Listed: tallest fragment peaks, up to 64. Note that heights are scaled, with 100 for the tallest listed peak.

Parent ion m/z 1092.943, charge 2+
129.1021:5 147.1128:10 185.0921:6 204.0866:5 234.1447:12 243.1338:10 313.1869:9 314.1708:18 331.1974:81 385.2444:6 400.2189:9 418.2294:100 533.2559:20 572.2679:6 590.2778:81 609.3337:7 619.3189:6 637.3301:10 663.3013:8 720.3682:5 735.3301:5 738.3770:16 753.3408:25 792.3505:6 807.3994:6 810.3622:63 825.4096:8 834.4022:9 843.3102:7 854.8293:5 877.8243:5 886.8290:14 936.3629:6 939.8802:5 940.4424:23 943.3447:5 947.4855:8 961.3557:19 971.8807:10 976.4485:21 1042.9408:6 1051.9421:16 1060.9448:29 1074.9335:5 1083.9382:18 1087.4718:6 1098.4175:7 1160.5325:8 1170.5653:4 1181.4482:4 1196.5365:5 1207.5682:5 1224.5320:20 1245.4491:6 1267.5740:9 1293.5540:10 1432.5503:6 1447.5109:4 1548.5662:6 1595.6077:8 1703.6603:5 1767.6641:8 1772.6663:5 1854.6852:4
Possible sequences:
  LEAVSHTSDM[+15.9949]HC[+47.9847]GYGDSPSK - 0.90
Chemical formula: C87H133N25O37S2; Monoisotopic mass: 2183.8736 Da; Intensity explained: 87%; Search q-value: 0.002; Protein: Adenylyl cyclase-associated protein 1 (Cap1, P40124); Order not shown by the fragments: L1-E2
Fragment ions: 129.10 y1-H2O, 147.11 y1, 185.09 int. SP, 234.14 y2, 243.13 b2, 313.19 y3-H2O, 314.17 b3, 331.20 y3, 400.22 y4-H2O, 418.23 y4, 533.26 y5, 572.27 y6-H2O, 590.28 y6, 609.33 a6, 619.32 b6-H2O, 637.33 b6, 720.37 b7-H2O, 735.33 y7-H2O, 738.38 b7, 753.34 y7, 792.35 y8-H2O, 807.40 b8-H2O, 810.36 y8, 825.41 b8, 843.31 y15^2+, 854.83 y16-CH4SO^2+, 877.82 y16-H2O^2+, 886.83 y16^2+, 936.36 y17^2+, 939.88 y18-CH4SO^2+, 940.44 b9, 943.34 y9-H2O, 961.36 y9, 971.88 y18^2+, 1060.94 p-CH4SO^2+, 1083.94 p-H2O^2+, 1087.47 b10, 1098.42 y10, 1160.53 b11-CH4SO, 1181.45 y11-CH4SO, 1196.54 a11, 1224.53 b11, 1245.45 y11, 1432.55 b13, 1447.51 y13, 1548.57 y14, 1595.61 b14, 1703.66 b16-CH4SO, 1767.66 b16, 1854.69 b17

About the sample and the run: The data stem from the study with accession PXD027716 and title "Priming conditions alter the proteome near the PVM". Biological source: Mus musculus. Sample conditions: strain: T. gondii ME49 expressing GFP and luciferase; material: bone marrow-derived dendritic cells; treatment: Toxoplasma gondii infection; time: 2 h post-infection. Digest: trypsin. Fragmentation by HCD; spectra measured on Q Exactive HF.